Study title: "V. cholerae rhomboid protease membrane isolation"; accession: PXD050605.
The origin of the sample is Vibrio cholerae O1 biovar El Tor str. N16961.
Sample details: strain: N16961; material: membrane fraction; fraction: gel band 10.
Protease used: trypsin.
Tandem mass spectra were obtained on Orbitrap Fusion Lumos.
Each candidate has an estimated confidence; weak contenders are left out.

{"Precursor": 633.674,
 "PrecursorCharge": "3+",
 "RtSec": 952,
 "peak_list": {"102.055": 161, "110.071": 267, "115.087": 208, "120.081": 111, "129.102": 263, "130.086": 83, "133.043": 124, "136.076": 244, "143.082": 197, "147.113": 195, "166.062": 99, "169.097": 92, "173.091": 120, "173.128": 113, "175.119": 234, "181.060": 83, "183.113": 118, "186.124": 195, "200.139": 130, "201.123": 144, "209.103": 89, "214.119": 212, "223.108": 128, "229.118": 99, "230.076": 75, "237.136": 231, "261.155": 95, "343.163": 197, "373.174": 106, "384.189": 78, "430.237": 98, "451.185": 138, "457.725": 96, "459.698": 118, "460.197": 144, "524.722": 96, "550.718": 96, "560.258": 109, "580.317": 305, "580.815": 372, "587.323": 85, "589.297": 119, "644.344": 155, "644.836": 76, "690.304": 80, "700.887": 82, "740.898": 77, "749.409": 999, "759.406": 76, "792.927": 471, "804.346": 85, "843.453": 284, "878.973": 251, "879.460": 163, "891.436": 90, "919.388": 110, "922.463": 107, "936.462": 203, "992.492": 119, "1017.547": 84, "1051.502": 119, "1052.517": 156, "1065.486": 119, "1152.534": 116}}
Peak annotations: 115.087 a2; 143.082 b2; 175.119 y1; 186.124 a3; 214.119 b3; 384.189 b5-H2O; 587.323 y6-NH3; 644.344 y13++; 700.887 y14++; 740.898 y15-NH3++; 749.409 y15++; 759.406 y8-NH3; 792.927 y16++; 843.453 y17++; 878.973 y18++
Proposed peptides:
- AAATSPLGNRPSTAVSAATR (0.90)
Modified residues: none
Molecular formula: C78H135N27O28
Theoretical neutral mass: 1897.9970 Da
Intensity explained: 35%
Bond coverage: 7 of 19
Species: Vibrio cholerae
Observed mass: 1898.000 Da
Residues the ladder does not order: G8-T19